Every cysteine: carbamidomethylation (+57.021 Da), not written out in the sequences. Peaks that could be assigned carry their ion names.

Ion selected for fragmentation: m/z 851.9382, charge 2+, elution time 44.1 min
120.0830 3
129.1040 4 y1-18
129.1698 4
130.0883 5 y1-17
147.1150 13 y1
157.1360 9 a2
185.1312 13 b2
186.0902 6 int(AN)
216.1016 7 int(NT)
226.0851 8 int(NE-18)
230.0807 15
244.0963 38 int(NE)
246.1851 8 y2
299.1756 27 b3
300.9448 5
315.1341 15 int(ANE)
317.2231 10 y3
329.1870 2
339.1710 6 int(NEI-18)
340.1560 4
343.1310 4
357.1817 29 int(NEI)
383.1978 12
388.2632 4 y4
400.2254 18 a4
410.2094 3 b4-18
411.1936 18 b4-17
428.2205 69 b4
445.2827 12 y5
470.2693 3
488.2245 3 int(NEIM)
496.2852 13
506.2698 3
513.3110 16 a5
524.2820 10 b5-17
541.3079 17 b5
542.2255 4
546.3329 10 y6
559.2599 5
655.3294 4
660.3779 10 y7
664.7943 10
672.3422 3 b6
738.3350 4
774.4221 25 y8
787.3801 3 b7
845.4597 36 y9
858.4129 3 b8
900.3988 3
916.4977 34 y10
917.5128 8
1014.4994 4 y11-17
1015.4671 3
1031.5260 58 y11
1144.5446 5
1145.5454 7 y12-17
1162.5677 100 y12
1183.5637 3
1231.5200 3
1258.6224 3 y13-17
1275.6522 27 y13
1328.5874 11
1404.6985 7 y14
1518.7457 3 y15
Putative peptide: LANEIMDAANNTGAAVK
Est. probability: 99%
Elemental formula: C70H119N21O26S | Error: +15.4 ppm | Intensity explained: 84% | Cleavages seen: 15 of 16 | Source protein: Small ribosomal subunit protein uS7 (rpsG, A0A1D2LJ94) | Residues: 120-136 | Species: Brochothrix thermosphacta

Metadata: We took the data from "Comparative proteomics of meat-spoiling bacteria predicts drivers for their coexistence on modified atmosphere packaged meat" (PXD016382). Conditions of this sample: material: bacterial cells; medium: meat simulation medium; time: exponential growth phase. The sample was digested using trypsin. Acquisition details: instrument Q Exactive HF-X, fragmentation HCD.